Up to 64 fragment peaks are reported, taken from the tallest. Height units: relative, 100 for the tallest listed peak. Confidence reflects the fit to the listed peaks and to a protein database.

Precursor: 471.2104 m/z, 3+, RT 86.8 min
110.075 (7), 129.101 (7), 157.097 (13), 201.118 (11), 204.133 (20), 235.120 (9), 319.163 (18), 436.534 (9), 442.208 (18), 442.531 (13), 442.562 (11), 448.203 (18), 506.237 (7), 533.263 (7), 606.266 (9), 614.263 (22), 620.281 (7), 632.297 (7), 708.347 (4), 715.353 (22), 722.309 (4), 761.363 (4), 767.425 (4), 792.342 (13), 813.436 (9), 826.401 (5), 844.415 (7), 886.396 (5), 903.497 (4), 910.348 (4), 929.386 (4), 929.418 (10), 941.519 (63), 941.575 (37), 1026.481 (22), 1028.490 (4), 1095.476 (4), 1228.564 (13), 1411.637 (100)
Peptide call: SPNSPHC(+57.02)AIEN(+0.98)GK
Estimated probability: 0.99
PTMs: carbamidomethylation on C7 and deamidation on N11; Elemental formula: C57H90N18O22S; Theoretical neutral mass: 1410.6198 Da; Precursor error: -7.4 ppm; Bonds covered: 7 of 12; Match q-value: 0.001; Source protein: GMP synthase [glutamine-hydrolyzing] (guaA, O25165); Protein positions: 144-156
What each peak is:
m/z 129.101: y1-H2O
m/z 157.097: a2
m/z 204.133: y2
m/z 319.163: y3
m/z 448.203: y4
m/z 614.263: y11 2+
m/z 620.281: b6
m/z 792.342: y7
m/z 929.418: y8
m/z 1026.481: y9
m/z 1095.476: y10-H2O
m/z 1411.637: precursor

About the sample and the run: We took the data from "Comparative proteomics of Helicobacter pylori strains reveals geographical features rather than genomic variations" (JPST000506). Sample conditions: organism: Helicobacter pylori. Proteins were digested with trypsin.